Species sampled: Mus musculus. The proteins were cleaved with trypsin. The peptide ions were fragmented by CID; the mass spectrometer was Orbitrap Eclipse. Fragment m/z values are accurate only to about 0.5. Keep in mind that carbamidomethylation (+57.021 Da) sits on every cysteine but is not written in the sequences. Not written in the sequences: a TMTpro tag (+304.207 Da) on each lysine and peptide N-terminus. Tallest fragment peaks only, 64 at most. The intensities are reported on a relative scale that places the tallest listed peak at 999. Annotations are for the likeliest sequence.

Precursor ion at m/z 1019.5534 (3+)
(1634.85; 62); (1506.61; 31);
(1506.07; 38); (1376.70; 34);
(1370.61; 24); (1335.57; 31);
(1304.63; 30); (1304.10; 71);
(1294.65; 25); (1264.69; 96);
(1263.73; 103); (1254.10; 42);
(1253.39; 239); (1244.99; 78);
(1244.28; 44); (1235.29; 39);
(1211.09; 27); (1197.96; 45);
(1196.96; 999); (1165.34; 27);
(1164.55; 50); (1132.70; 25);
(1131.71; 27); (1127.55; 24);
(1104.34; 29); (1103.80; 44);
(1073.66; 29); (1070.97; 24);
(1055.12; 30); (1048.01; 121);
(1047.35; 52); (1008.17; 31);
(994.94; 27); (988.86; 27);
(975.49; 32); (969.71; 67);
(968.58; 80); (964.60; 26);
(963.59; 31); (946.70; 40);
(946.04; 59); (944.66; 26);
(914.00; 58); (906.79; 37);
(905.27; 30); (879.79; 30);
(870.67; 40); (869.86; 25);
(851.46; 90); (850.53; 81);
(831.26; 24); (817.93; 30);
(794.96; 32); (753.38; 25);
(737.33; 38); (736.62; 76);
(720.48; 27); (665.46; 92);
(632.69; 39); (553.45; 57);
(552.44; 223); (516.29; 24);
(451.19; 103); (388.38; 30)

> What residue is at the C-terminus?
K, that is, lysine.

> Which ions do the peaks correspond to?
y1+ +K (451.19) | y2+ +T (552.44) | y3+ +I (665.46) | y4+ +A (736.62) | y5+ +N (850.53) | y6+ +L (963.59) | b6+ (968.58) | b8+ +PV (1164.55) | b9+ +V (1263.73) | b10+ +L (1376.70) | b11++ +E (753.38) | b12+ +E (1634.85) | b12++ (817.93) | b16++ (1048.01) | b19++ +LNA (1196.96) | b20++ +I (1253.39) | y8-H2O+ (1131.71) | y2+ iso1 (553.45) | b9+ iso1 (1264.69)

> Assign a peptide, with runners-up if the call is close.
LFNDSSPVVLEESWDALNAITK (prob. 99%)

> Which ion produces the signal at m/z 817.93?
m/z 817.93 is b12++: the first 12 residues (LFNDSSPVVLEE), charge 2+.